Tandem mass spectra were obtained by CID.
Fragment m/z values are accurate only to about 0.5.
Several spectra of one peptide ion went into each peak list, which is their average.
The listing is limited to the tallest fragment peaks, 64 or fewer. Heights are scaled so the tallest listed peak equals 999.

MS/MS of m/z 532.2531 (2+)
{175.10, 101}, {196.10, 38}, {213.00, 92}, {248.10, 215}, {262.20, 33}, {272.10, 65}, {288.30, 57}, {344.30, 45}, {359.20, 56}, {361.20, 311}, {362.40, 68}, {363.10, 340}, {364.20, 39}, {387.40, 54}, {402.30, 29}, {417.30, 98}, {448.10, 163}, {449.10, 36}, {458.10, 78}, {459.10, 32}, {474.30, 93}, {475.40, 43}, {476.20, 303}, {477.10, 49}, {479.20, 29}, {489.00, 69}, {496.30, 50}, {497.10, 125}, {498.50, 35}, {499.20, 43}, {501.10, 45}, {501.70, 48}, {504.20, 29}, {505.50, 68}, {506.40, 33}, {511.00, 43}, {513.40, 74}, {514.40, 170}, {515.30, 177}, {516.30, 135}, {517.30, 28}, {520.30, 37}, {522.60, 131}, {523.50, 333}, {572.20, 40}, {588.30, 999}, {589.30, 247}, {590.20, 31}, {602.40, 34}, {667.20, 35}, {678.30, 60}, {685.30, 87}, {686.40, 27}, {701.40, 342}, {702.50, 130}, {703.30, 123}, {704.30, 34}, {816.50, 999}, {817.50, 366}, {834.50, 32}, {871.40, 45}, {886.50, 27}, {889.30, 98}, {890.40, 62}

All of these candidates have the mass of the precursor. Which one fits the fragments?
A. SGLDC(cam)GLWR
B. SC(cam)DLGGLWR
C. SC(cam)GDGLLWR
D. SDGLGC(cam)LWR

Choice B, SC(cam)DLGGLWR.

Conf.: near certain, 99%
Fragment matches: 175.10 = y1, 248.10 = b2, 361.20 = y2, 362.40 = y2 13C, 363.10 = b3, 364.20 = b3 13C, 458.10 = b4-H2O, 459.10 = b4-H2O 13C, 474.30 = y3, 476.20 = b4, 477.10 = b4 13C, 515.30 = b5-H2O, 523.50 = parent-H2O++, 572.20 = b6-H2O, 588.30 = y5, 589.30 = y5 13C, 685.30 = b7-H2O, 686.40 = b7-H2O 13C, 701.40 = y6, 702.50 = y6 13C, 816.50 = y7, 817.50 = y7 13C, 871.40 = b8-H2O, 889.30 = b8, 890.40 = b8 13C